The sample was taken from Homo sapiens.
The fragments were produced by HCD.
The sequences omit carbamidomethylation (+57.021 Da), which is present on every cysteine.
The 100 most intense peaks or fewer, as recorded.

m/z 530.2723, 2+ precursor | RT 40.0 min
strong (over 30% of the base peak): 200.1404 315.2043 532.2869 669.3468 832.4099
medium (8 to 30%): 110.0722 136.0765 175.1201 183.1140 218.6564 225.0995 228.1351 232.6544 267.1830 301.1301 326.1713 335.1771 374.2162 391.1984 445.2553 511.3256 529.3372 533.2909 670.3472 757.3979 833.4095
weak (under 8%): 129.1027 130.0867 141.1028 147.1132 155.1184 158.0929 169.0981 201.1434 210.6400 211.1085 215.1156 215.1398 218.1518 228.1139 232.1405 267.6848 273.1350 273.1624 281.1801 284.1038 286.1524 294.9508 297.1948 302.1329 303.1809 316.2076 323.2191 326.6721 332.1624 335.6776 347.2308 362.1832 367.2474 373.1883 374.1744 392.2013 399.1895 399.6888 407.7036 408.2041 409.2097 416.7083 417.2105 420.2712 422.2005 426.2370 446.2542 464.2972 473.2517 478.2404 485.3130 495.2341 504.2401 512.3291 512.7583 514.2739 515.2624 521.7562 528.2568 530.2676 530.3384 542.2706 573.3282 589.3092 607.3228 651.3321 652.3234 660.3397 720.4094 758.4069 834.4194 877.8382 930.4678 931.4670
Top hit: NLYHSAAAGR (0.99)
Calculated mass: 1058.5257 Da; Precursor error: +4.1 ppm; Intensity explained: 69%; Bond coverage: 9 of 9; Observed mass: 1058.530 Da
Peak annotations: 175.1201: y1, 232.1405: y2, 303.1809: y3, 374.2162: y4, 445.2553: y5, 532.2869: y6, 669.3468: y7, 335.1771: y7^2, 832.4099: y8, 416.7083: y8^2, 473.2517: y9^2, 228.1351: b2, 391.1984: b3, 528.2568: b4, 158.0929: y1-NH3, 215.1156: y2-NH3, 286.1524: y3-NH3, 514.2739: y6-H2O, 515.2624: y6-NH3, 651.3321: y7-H2O, 652.3234: y7-NH3, 326.1713: y7-H2O^2, 407.7036: y8-H2O^2, 211.1085: b2-NH3, 373.1883: b3-H2O, 374.1744: b3-NH3, 200.1404: a2, 521.7562: p-NH3^2, 225.0995: int(HS), 273.1350: int(YH-CO), 301.1301: int(YH), 110.0722: imm H, 136.0765: imm Y, 201.1434: a2 M+1, 302.1329: int(YH) M+1, 326.6721: y7-H2O^2 M+1, 335.6776: y7^2 M+1, 392.2013: b3 M+1, 408.2041: y8-H2O^2 M+1, 417.2105: y8^2 M+1, 446.2542: y5 M+1, 533.2909: y6 M+1, 670.3472: y7 M+1, 833.4095: y8 M+1, 834.4194: y8 M+2